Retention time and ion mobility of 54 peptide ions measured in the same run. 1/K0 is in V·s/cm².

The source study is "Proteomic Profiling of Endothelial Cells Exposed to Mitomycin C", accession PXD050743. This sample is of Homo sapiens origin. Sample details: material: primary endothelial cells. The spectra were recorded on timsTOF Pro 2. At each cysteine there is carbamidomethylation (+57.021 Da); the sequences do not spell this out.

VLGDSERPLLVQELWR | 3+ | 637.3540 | 52.1 min | 0.827
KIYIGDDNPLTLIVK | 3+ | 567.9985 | 53.4 min | 0.836
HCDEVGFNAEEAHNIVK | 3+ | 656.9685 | 21.1 min | 0.934
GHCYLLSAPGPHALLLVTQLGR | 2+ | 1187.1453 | 53.6 min | 1.349
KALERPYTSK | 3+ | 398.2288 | 6.6 min | 0.734
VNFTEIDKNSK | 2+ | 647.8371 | 15.3 min | 0.962
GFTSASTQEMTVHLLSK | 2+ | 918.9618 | 36.0 min | 1.189
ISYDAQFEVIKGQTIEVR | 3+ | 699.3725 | 39.2 min | 0.931
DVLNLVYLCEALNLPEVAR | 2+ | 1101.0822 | 62.8 min | 1.331
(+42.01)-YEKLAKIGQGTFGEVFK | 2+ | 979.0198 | 59.6 min | 1.239
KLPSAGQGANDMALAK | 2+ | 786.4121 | 17.1 min | 1.031
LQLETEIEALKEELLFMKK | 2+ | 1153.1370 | 60.4 min | 1.370
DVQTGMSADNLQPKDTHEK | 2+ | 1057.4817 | 14.1 min | 1.187
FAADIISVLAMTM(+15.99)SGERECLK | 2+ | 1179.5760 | 57.8 min | 1.393
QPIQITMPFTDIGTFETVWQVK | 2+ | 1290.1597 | 62.6 min | 1.322
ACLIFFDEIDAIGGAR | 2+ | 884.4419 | 60.4 min | 1.090
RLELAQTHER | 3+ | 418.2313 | 8.5 min | 0.733
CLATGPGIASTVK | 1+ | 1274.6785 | 21.3 min | 1.548
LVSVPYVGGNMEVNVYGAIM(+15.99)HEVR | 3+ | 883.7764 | 54.4 min | 1.088
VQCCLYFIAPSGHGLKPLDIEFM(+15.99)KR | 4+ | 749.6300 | 49.1 min | 1.000
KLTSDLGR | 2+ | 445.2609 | 8.7 min | 0.820
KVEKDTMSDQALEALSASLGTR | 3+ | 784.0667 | 43.5 min | 0.938
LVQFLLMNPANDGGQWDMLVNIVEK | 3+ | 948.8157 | 63.3 min | 1.110
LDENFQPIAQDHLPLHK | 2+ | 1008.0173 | 32.4 min | 1.171
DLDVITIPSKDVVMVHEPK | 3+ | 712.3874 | 43.7 min | 0.947
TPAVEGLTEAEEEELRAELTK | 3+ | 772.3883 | 47.9 min | 0.998
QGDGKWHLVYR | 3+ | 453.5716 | 17.3 min | 0.781
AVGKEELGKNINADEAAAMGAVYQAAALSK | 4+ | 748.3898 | 49.3 min | 1.024
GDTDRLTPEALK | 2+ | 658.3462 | 17.6 min | 0.951
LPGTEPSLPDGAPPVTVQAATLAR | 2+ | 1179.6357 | 46.9 min | 1.287
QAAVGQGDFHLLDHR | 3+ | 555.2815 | 24.5 min | 0.821
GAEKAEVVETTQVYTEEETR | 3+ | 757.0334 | 25.5 min | 0.967
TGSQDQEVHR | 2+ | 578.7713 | 5.1 min | 0.859
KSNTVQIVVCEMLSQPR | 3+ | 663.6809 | 48.5 min | 0.895
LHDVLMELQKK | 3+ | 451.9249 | 22.8 min | 0.762
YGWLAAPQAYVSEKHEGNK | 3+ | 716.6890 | 30.1 min | 0.918
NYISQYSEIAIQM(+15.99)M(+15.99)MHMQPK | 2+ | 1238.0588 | 52.4 min | 1.404
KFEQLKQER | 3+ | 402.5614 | 7.3 min | 0.759
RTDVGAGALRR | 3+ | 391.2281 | 7.9 min | 0.739
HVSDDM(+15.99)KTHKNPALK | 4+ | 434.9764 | 5.6 min | 0.767
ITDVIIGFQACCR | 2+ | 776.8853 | 40.7 min | 1.029
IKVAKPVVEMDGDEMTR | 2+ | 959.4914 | 22.1 min | 1.137
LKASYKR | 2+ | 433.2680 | 5.6 min | 0.794
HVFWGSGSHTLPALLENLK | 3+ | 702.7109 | 51.6 min | 0.938
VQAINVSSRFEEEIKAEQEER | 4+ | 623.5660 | 32.6 min | 0.893
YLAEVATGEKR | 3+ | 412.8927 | 11.9 min | 0.730
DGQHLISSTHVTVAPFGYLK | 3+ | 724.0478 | 43.0 min | 0.924
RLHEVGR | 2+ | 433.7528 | 5.3 min | 0.781
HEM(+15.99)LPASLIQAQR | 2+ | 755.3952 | 25.1 min | 0.999
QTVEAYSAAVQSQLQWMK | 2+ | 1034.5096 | 48.6 min | 1.164
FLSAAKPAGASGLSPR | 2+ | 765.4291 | 19.5 min | 1.078
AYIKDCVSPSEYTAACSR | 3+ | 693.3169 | 19.8 min | 0.872
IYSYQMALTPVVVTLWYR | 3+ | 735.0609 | 62.6 min | 1.025
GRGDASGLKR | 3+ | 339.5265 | 4.3 min | 0.702